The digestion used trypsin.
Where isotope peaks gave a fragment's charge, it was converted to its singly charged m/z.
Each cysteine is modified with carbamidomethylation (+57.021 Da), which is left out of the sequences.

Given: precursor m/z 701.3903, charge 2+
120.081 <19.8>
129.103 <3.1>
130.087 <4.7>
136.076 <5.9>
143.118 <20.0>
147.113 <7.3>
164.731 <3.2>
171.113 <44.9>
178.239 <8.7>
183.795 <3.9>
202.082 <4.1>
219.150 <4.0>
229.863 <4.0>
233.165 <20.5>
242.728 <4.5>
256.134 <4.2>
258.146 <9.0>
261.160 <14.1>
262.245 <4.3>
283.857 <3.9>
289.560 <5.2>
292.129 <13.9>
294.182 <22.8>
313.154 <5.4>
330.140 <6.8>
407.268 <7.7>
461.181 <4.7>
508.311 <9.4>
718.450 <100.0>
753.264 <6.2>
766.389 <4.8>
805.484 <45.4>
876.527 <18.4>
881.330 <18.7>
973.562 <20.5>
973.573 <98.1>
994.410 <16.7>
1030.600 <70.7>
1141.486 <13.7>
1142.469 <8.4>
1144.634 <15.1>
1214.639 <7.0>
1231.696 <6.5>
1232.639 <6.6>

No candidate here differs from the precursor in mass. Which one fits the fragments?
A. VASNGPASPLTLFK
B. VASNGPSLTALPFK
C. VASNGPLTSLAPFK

A, which is VASNGPASPLTLFK. The b and y ion matches total 12 for A, 8 for B and 8 for C.

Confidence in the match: 0.99
Ions assigned: F immonium (120.081), y1-H2O (129.103), y1-NH3 (130.087), a2 (143.118), y1 (147.113), b2 (171.113), int(SN) (202.082), int(LF-CO) (233.165), b3 (258.146), int(LF) (261.160), y2 (294.182), int(GPAS) (313.154), int(ASNG) (330.140), y3 (407.268), y4 (508.311), y6 (718.450), y7 (805.484), y8 (876.527), y9 (973.573), y10 (1030.600), y11 (1144.634), y12-NH3 (1214.639)